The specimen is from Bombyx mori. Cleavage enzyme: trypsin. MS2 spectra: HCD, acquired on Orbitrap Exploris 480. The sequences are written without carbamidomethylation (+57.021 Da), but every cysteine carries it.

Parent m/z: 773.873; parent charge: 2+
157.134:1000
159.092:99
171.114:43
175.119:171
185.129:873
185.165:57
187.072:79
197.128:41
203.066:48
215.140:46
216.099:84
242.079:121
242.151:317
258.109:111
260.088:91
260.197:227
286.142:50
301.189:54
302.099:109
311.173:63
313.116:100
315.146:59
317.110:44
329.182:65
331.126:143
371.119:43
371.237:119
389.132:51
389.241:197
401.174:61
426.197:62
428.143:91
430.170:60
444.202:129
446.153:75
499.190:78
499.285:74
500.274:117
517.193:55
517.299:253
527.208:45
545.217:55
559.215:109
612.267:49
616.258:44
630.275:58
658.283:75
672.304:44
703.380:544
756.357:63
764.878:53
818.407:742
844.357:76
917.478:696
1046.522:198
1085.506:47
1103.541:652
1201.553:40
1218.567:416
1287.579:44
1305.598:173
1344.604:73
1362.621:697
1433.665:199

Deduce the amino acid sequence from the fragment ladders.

The precursor ion (m/z 773.873, charge 2+) has a neutral mass of 1545.731 Da.

y series read C-terminus first; origin at water plus a proton (19.018):
y2 260.197: +241.179 = a gap that could be K + L/I
y3 389.241: +129.044 = E
y4 517.299: +128.058 = Q
y5 703.380: +186.081 = W
y6 818.407: +115.027 = D
y7 917.478: +99.071 = V
y8 1046.522: +129.044 = E
y9 1103.541: +57.019 = G
y10 1218.567: +115.026 = D
y11 1305.598: +87.031 = S
y12 1362.621: +57.023 = G
y13 1433.665: +71.044 = A
What remains between the final y ion and the whole peptide (MH+)? 113.07 = L/I

b series | from N-terminus | start H+ (1.007):
b2 185.129: +184.122 = a gap that could be A + L/I
b3 242.151: +57.022 = G
b4 329.182: +87.031 = S
b 630.275: +301.093 = a gap that could be D + W

Putting the steps together: LAGSDGEVDWQE[gap 241.179]. This is not a full sequence. Any L could be I.

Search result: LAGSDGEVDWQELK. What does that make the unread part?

241.179: LK, 241.179 by calculation
Whole peptide: calculated 1545.731 Da, measured 1545.731.

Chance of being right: 99%
Peak annotations: a2 = 157.134, b2 = 185.129, y6 = 818.407, y12 = 1362.621, y7 = 917.478, y9 = 1103.541, y5 = 703.380, y10 = 1218.567, b3 = 242.151, y4 = 517.299, y2 = 260.197, y13 = 1433.665, y8 = 1046.522, y3 = 389.241, y11 = 1305.598, internal-AGSD = 331.126, internal-GSD-H2O = 242.079, y4-NH3 = 500.274, internal-QE = 258.109, internal-DGE = 302.099, internal-DWQE = 559.215, immonium W = 159.092, internal-GSD = 260.088, internal-AGS = 216.099, internal-GE = 187.072, y4-H2O = 499.285, y12-H2O = 1344.604, b4 = 329.182, b4-H2O = 311.173, b5-H2O = 426.197, internal-DWQ = 430.170, internal-WQ = 315.146, b7 = 630.275, a4 = 301.189, internal-SDGE = 389.132, internal-GEV = 286.142, b7-H2O = 612.267, internal-SD = 203.066, internal-GSDG = 317.110, y11-H2O = 1287.579